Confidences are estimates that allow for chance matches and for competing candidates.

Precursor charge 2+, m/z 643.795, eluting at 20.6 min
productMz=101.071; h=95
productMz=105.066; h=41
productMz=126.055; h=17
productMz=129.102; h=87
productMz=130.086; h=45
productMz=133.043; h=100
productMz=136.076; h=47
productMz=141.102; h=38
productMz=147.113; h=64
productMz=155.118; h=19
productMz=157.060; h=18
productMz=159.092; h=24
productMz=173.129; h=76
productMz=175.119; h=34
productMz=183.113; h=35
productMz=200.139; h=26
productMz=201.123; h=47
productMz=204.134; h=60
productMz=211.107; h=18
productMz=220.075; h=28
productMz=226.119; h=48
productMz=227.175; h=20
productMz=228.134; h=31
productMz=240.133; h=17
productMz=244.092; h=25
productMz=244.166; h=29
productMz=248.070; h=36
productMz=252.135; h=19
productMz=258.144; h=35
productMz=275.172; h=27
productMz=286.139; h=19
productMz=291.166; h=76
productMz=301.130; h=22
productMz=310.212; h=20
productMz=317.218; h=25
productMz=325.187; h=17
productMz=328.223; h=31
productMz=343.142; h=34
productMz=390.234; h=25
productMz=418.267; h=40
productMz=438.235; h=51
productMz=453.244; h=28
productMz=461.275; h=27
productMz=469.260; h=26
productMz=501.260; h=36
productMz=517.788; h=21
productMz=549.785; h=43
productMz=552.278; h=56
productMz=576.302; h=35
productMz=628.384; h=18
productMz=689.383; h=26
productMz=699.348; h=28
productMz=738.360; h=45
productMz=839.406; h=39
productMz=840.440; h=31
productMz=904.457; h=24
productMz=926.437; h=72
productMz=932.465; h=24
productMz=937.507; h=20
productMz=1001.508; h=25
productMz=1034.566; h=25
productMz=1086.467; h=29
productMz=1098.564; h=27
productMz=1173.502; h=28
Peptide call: LSC[+57.0215]STWNYQK
Match confidence: firm
Modifications: carbamidomethylation on C3 | Elemental formula: C56H83N15O18S | Theoretical neutral mass: 1285.5761 Da | Matched intensity: 45% | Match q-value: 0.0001 | Protein match: WD repeat-containing protein 36 (WDR36, Q8NI36) | Residues: 412-421 | Protein's organism: Homo sapiens | Order taken from the database: none
Interpreted peaks: 101.07 immonium Q, 129.10 y1-H2O, 130.09 y1-NH3, 133.04 immonium C(cam), 136.08 immonium Y, 147.11 y1, 159.09 immonium W, 173.13 a2, 183.11 b2-H2O, 201.12 b2, 258.14 y2-NH3, 275.17 y2, 343.14 b3-H2O, 438.24 y3, 552.28 y4, 738.36 y5, 839.41 y6, 926.44 y7, 1086.47 y8, 1173.50 y9

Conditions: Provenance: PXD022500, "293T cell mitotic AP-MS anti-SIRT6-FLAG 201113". The sample was prepared from Homo sapiens. Recorded for this sample: strain: HEK293T; material: cells; treatment: paclitaxel (mitotic arrest); time: mitosis; medium: DMEM with 10% fetal bovine serum; extract: anti-FLAG immunoprecipitation, in-gel digest. Proteins were cut into peptides with trypsin. The instrument in this experiment was Q Exactive HF; ions were fragmented by HCD.